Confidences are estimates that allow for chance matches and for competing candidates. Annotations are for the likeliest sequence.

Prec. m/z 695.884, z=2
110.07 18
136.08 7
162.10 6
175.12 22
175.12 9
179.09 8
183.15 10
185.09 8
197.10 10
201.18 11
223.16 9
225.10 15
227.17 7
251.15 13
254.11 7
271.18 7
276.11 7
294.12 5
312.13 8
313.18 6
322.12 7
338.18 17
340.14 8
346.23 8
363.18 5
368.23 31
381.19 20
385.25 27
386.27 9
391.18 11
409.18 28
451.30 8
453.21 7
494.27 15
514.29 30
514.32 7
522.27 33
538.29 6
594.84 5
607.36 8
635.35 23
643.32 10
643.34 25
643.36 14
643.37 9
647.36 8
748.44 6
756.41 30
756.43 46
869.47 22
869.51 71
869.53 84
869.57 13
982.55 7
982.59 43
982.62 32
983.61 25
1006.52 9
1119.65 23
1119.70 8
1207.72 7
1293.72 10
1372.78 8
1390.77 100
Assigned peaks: 385.25 [y3], 514.29 [y4], 643.34 [y5], 756.43 [y6], 869.51 [y7], 982.59 [y8], 1119.65 [y9], 1293.72 [y11], 647.36 [y11(2+)], 185.09 [b2], 409.18 [b4], 522.27 [b5], 635.35 [b6], 748.44 [b7], 1006.52 [b9], 271.18 [y2-17], 368.23 [y3-17], 594.84 [y10-18(2+)], 254.11 [b3-18], 381.19 [a4], 494.27 [a5], 1390.77 [precursor], 197.10 [int SH-28], 223.16 [int HL-28], 225.10 [int SH], 227.17 [int LL], 251.15 [int HL], 294.12 [int SSH-18], 312.13 [int SSH], 338.18 [int SHL], 110.07 [H immonium]
Hits:
* PSSHLLLEEPIR, probability 0.99
Chemical formula: C62H103N17O19; Matched intensity: 61%; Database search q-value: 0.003; Protein match: Pyruvate kinase (Ahy_A02g005572, A0A445E7K7); Organism: Arachis hypogaea; Stretches of unproven order: P10-R12

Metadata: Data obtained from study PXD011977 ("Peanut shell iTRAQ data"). This one is from Arachis hypogaea. Sample details: run type: fraction series; material: shell; extract: high-pH reversed-phase peptide fraction; itraq channels: mixed treatment conditions. The enzyme used for digestion was trypsin. Instrument | TripleTOF 5600.